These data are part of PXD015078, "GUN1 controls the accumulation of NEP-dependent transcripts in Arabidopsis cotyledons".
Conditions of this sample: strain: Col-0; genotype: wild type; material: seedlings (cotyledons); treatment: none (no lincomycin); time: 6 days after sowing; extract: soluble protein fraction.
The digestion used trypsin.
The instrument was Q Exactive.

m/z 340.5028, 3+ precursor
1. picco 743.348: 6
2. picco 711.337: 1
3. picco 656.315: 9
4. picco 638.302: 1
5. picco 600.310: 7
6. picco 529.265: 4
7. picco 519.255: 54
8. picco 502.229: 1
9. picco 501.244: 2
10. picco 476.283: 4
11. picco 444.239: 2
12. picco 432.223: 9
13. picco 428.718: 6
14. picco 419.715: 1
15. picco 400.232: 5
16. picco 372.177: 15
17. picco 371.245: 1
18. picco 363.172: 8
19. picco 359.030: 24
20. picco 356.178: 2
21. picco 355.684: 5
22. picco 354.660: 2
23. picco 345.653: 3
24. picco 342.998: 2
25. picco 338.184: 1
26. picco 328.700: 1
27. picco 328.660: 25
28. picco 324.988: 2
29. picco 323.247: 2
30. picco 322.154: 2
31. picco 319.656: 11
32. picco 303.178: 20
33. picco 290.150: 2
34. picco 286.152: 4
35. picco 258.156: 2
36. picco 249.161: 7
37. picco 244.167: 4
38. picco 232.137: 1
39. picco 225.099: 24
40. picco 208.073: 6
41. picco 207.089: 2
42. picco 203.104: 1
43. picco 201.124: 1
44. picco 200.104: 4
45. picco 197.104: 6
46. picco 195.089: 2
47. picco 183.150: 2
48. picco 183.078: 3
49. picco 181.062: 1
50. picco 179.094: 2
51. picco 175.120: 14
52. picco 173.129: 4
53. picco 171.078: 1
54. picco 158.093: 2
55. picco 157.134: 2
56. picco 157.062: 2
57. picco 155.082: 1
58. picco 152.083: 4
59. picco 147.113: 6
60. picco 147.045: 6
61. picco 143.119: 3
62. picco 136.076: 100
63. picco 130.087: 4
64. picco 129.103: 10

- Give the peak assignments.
  imm(Y): 136.076
y1-NH3: 158.093
int LS-CO: 173.129
y1: 175.120
int SH-CO: 197.104
int LS: 201.124
int SH-H2O: 207.089
int SH: 225.099
a2: 249.161
y2-NH3: 286.152
y2: 303.178
y5-H2O 2+: 319.656
y5 2+: 328.660
int LSH: 338.184
y6-H2O 2+: 363.172
y6 2+: 372.177
y7-H2O 2+: 419.715
y7 2+: 428.718
y3: 432.223
b4: 501.244
y4-NH3: 502.229
y4: 519.255
y5-H2O: 638.302
y5: 656.315
y6: 743.348

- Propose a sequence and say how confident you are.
  YLSHSEQR
How sure: near certain, 99%

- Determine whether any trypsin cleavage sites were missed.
  No missed sites.

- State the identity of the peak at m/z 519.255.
  m/z 519.255 is assigned as y4, that is, the last 4 residues (SEQR), charge 1+.

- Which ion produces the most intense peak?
  m/z 136.076, ion imm(Y), the immonium ion of tyrosine.

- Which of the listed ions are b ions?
  b4.